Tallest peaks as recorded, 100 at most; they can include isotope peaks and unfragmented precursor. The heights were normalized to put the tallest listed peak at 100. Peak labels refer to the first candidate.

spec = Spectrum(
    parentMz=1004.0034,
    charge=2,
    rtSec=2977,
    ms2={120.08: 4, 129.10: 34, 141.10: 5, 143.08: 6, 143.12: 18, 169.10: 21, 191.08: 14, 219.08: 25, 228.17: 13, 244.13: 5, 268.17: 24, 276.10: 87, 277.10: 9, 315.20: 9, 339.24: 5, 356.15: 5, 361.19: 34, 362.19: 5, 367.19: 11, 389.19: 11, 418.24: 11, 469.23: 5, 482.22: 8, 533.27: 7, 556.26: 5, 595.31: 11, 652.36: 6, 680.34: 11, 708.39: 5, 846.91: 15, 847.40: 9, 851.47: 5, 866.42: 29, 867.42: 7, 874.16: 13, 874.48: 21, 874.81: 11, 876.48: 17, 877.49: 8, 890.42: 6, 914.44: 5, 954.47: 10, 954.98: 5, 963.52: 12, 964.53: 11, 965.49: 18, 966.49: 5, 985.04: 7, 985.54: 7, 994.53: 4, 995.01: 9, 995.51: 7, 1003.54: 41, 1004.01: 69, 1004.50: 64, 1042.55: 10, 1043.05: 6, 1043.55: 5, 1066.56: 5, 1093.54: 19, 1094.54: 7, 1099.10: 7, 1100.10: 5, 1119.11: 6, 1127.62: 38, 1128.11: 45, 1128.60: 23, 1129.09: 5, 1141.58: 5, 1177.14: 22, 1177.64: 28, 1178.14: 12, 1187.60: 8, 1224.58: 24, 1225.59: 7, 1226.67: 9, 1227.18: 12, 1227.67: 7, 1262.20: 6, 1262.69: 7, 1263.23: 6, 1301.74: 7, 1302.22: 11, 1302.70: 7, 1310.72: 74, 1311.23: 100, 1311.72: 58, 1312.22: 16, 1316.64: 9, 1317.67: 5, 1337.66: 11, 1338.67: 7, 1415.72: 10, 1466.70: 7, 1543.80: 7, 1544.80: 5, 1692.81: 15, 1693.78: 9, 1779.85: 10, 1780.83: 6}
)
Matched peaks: Imm-F at 120.08 | b2 at 228.17 | internal SVG at 244.13 | b3 at 315.20 | internal PEE at 356.15 | y4 at 418.24 | internal PEEL at 469.23 | y5 at 533.27 | y6 at 680.34 | y14++ at 846.91 | y14++ iso1 at 847.40 | y7 at 866.42 | y7 iso1 at 867.42 | y15++ at 890.42 | y16++ at 954.47 | y8 at 965.49 | y8 iso1 at 966.49 | precursor++ at 1004.01 | precursor++ iso1 at 1004.50 | y9 at 1093.54 | y9 iso1 at 1094.54 | b10 at 1141.58 | y10 at 1224.58 | y10 iso1 at 1225.59 | y11 at 1337.66 | y11 iso1 at 1338.67 | y12 at 1466.70 | y14 at 1692.81 | y15 at 1779.85
Rank 1: VKSPEELMQVWFDSVGR
Reliability: very strong, 99%
Next best: none
Calculated mass: 2005.9931 Da | Intensity explained: 27% | Species: Akkermansia muciniphila | Measured neutral mass: 2005.992 Da
Further peaks fit a co-eluting peptide: SMGIPAVVGLDQALLKVESHSPAILDGYK/3 at m/z 1003.54, with b2 at 219.08 | b3 at 276.10 | b4 at 389.19 | y4 at 482.22 | y5 at 595.31 | y6 at 708.39 | y8 at 876.48 | y9 at 963.52 | y11 at 1187.60 | y12 at 1316.64 | y13 at 1415.72 | y14 at 1543.80

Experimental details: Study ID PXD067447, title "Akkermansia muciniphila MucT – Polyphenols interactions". The sample analysed here came from Akkermansia muciniphila ATCC BAA-835. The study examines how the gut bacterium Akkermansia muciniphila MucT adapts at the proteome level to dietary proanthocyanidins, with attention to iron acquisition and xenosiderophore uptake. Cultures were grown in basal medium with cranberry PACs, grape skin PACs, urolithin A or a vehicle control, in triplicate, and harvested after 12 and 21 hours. Sample details: strain: MucT (ATCC BAA-835); material: cells; medium: basal medium; treatment: vehicle control; time: 21 h. Protease used: trypsin. How were the spectra acquired? On Orbitrap Exploris 480, using HCD.